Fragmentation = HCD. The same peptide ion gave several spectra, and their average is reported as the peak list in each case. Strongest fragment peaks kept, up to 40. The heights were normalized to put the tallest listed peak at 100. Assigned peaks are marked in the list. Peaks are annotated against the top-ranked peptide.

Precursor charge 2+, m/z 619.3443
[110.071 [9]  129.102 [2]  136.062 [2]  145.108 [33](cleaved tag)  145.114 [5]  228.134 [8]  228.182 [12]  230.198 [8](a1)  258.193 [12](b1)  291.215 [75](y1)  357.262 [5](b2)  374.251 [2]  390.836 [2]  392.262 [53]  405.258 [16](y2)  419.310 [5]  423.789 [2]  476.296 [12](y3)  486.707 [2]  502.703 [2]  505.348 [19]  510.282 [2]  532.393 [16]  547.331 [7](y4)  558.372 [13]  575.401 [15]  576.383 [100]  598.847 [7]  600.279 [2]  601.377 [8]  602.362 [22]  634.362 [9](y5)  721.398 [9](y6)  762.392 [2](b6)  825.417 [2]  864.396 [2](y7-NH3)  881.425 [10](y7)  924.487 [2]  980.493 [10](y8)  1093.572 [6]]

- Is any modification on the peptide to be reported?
  Yes, the following: an iTRAQ 4-plex tag on the N-terminus, carbamidomethylation on C3 and an iTRAQ 4-plex tag on K9.

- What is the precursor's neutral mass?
  Evaluating 2 × (m/z − 1.00728) gives 1236.674 Da.

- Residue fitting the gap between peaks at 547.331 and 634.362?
  A gap of 87.031 fits serine (S), residue mass 87.032.

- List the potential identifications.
  - [+144.1021]-IVC[+57.0215]SSAANK[+144.1021] 99%

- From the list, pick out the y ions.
  y1, y2, y3, y4, y5, y6, y7 and y8.

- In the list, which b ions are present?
  b1, b2 and b6.

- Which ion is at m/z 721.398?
  Identity of m/z 721.398: y6 - the last 6 residues (SSAANK), charge 1+.